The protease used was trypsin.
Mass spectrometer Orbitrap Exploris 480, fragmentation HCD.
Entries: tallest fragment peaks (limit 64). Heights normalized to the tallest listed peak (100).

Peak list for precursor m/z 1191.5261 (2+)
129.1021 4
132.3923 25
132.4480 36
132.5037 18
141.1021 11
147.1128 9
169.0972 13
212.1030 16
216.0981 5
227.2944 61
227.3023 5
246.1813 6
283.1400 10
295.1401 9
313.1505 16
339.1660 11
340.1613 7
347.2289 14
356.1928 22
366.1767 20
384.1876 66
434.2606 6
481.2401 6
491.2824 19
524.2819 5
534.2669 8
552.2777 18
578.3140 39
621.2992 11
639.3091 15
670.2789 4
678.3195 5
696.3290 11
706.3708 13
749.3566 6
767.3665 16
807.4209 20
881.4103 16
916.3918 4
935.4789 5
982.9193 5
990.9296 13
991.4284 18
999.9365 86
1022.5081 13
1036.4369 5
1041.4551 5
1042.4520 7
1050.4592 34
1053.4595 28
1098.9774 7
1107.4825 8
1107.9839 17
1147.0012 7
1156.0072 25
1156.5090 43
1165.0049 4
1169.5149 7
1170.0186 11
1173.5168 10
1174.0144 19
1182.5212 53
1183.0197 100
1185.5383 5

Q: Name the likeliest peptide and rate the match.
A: {"APNTPASGANGDGSM(diox)SQTQSGSTVK": 0.90}

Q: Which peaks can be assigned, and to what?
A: 1183.0197 parent-NH3²⁺, 999.9365 y21²⁺, 384.1876 b4, 1182.5212 parent-H2O²⁺, 1156.5090 y24²⁺ 13C, 578.3140 y6, 1050.4592 y22²⁺, 1053.4595 b12, 1156.0072 y24²⁺, 356.1928 a4, 366.1767 b4-H2O, 807.4209 y8, 491.2824 y5, 991.4284 y21-NH3²⁺, 552.2777 b6, 1107.9839 y23²⁺ 13C, 767.3665 b9, 313.1505 internal PNT, 212.1030 internal PN, 881.4103 b10, 639.3091 b7, 347.2289 y3, 1022.5081 y10, 706.3708 y7, 169.0972 b2, 990.9296 y21-H2O²⁺, 621.2992 b7-H2O, 696.3290 b8, 141.1021 a2, 283.1400 b3, 295.1401 internal PNT-H2O, 147.1128 y1, 1107.4825 y23²⁺, 534.2669 b6-H2O, 1098.9774 y23-NH3²⁺, 1147.0012 y24-H2O²⁺, 246.1813 y2, 434.2606 y4, 481.2401 b5, 749.3566 b9-H2O, 678.3195 b8-H2O, 216.0981 internal NT, 1185.5383 y11, 935.4789 y9, 1036.4369 b12-NH3, 1041.4551 y22-H2O²⁺, 524.2819 a6, 129.1021 y1-H2O